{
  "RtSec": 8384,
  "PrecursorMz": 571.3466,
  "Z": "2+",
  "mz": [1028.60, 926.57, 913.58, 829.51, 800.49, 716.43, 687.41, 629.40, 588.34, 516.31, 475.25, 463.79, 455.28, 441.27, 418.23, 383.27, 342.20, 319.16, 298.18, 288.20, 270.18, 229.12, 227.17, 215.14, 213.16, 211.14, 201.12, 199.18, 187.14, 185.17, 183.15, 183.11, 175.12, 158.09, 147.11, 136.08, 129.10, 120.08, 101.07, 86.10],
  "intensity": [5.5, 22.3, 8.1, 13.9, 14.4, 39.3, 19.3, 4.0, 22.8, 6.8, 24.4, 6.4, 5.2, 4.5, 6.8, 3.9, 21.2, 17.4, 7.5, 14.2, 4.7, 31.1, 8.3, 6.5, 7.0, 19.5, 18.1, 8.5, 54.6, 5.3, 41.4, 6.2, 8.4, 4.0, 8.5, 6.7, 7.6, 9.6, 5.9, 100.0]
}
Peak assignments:
86.10 L/I immonium
129.10 y1-H2O
147.11 y1
185.17 int LV-CO
199.18 int IL-CO
201.12 a2
213.16 int LV
227.17 int IL
229.12 b2
270.18 int VLG
319.16 y3
342.20 b3
383.27 int LVLG
418.23 y4
441.27 int DILV
455.28 b4
475.25 y5
588.34 y6
687.41 y7
800.49 y8
913.58 y9
1028.60 y10
Best candidate: IDILVLGVGDK
Certainty: 99%
Modifications: none
Molecular formula: C52H92N12O16
Monoisotopic mass: 1140.6754 Da
Precursor mass error: +2.8 ppm
Matched intensity: 56%
Cleavages seen: 9 of 10
Protein match: NADH dehydrogenase [ubiquinone] 1 alpha subcomplex assembly factor 3 (nuaf-3, Q93931)
Residues: 125-135
Organism: Caenorhabditis elegans
Measured neutral mass: 1140.679 Da
Order not shown by the fragments: G9-D10

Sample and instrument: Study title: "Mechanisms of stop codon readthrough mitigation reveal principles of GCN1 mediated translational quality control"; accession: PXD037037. Species in the dataset: Caenorhabditis elegans and Homo sapiens. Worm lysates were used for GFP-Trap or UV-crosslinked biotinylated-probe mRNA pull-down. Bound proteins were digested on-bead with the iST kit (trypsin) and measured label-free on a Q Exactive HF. enzyme=trypsin. Spectra were recorded on Q Exactive HF using HCD fragmentation.